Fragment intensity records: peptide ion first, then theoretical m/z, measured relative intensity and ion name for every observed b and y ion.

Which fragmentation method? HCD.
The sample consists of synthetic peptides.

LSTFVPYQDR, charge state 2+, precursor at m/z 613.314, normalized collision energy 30
175.119,505 y1
201.123,379 b2
290.146,65 y2
302.171,224 b3
339.664,682 y5(2+)
389.198,242 y6(2+)
418.204,123 y3
449.239,320 b4
548.308,132 b5
581.268,275 y4
678.321,10000 y5
777.389,1787 y6
924.457,1181 y7
1025.505,775 y8
1112.537,398 y9

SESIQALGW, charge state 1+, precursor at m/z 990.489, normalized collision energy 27
205.097,806 y1
217.082,1571 b2
262.119,2468 y2
304.114,3337 b3
375.203,1187 y3
417.198,2092 b4
446.240,1197 y4
545.257,2632 b5
574.298,3145 y5
616.294,10000 b6
687.382,364 y6
729.378,3308 b7
774.414,122 y7
786.399,1884 b8

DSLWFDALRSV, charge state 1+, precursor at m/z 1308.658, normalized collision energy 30
316.150,747 b3
502.230,1591 b4
545.341,10000 y5
649.298,461 b5
835.362,852 b7
1104.547,1429 b9
1191.579,767 b10
1193.631,8848 y10

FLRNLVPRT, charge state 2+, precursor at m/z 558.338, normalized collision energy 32
120.066,1141 y1
261.160,1174 b2
373.219,3333 y3
417.261,1597 b3
428.262,964 y7(2+)
472.288,2178 y4
484.804,928 y8(2+)
498.809,5420 b8(2+)
531.304,665 b4
585.372,1138 y5
644.388,1790 b5
699.415,4075 y6
743.456,10000 b6

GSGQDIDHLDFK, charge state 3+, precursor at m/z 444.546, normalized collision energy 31
145.061,2959 b2
147.113,2742 y1
294.181,10000 y2
330.141,32 b4
330.179,561 y5(2+)
387.693,746 y6(2+)
409.208,1360 y3
444.235,932 y7(2+)
445.168,60 b5
501.748,1616 y8(2+)
522.292,1351 y4
565.777,233 y9(2+)
594.288,2734 y10(2+)
637.804,52 y11(2+)
659.351,1516 y5
774.378,1887 y6
887.462,807 y7
1002.489,1428 y8

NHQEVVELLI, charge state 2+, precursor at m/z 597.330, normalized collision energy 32
132.102,1469 y1
245.186,2013 y2
252.109,610 b2
354.177,824 b6(2+)
380.168,394 b3
418.698,818 b7(2+)
509.210,1807 b4
608.279,4229 b5
707.347,2913 b6
836.390,10000 b7
949.474,4106 b8

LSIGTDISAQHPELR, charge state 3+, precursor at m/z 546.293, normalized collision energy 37
175.119,4570 y1
201.123,7607 b2
288.203,3572 y2
326.182,700 y5(2+)
425.730,673 y7(2+)
469.246,2472 y8(2+)
472.277,720 b5
514.298,10000 y4
525.788,1912 y9(2+)
583.302,846 y10(2+)
651.357,5098 y5
662.336,2198 y12(2+)
762.394,906 y14(2+)
779.416,2454 y6
850.453,3613 y7
937.485,9917 y8
1050.569,1495 y9
1165.596,872 y10
1323.665,1000 y12

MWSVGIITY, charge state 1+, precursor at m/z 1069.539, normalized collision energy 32
182.081,523 y1
283.129,4771 y2
318.127,10000 b2
396.213,1267 y3
405.159,6675 b3
504.228,547 b4
561.249,5713 b5
674.333,4639 b6
787.417,936 b7
888.465,432 b8